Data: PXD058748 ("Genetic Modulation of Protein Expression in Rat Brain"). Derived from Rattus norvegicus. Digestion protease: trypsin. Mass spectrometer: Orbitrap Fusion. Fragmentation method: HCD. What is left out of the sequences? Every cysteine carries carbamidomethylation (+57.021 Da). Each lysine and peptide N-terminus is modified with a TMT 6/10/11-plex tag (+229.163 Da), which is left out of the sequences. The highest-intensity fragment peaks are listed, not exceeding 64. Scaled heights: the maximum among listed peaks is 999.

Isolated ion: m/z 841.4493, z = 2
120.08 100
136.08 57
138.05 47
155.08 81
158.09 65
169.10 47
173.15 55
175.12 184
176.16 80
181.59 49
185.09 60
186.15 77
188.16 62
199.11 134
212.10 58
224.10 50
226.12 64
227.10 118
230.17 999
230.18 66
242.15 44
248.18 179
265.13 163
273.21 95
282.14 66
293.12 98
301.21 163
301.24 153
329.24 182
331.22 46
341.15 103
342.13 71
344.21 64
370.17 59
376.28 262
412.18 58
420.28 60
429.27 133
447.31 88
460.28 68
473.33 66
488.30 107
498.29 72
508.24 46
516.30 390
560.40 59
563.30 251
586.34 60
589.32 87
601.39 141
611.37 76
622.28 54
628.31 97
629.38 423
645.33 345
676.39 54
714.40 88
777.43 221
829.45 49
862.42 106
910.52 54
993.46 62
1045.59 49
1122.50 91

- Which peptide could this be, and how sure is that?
  - VMEGSEMELAK (confidence 0.99)

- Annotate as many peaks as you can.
  376.28 (y1); 447.31 (y2); 560.40 (y3); 329.24 (b1); 460.28 (b2); 589.32 (b3); 862.42 (b6); 993.46 (b7); 1122.50 (b8); 301.24 (a1); 230.17 (tag ion)

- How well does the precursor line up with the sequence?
  Computed m/z 841.4489, giving +0.5 ppm error.

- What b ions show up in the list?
  b1, b2, b3, b6, b7 and b8.